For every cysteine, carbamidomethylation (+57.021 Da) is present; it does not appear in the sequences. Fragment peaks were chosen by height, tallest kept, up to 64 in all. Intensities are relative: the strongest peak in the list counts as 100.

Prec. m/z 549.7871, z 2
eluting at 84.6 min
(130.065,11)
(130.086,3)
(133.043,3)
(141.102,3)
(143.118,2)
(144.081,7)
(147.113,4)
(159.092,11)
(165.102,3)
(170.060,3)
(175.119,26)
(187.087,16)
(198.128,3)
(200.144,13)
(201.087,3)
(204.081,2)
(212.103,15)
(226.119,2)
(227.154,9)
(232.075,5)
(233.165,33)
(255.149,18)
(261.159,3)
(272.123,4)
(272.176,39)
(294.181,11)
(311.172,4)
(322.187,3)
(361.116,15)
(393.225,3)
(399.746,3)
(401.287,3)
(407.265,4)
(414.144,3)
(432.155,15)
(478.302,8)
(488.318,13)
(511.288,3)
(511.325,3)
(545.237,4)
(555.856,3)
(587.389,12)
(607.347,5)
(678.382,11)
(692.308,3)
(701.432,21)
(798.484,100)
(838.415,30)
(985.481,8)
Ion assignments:
- a2, 233.165
- y7, 838.415
- int CAE, 361.116
- int CAEA, 432.155
- y6, 678.382
- y2, 294.181
- y4, 478.302
- y8, 985.481
- y5, 607.347
- int AEA, 272.123
- y3, 407.265
- y1, 147.113
- y1-17, 130.086
- b6, 692.308
- imm(C(cam)), 133.043
- b2, 261.159
Assignment: LFCAEALFK [firm, 99%]
Formula: C52H79N11O13S
Error: +1.5 ppm
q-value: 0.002
Observed mass: 1097.560 Da
Peptide ends: one end was not made by the enzyme
Residues whose order the peaks leave open: none

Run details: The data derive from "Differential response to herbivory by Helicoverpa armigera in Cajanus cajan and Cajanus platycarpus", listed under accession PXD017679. The biological source of the sample is Cajanus cajan. The sample: material: leaf. Enzymatic digestion was performed using trypsin. Source instrument: Q Exactive HF.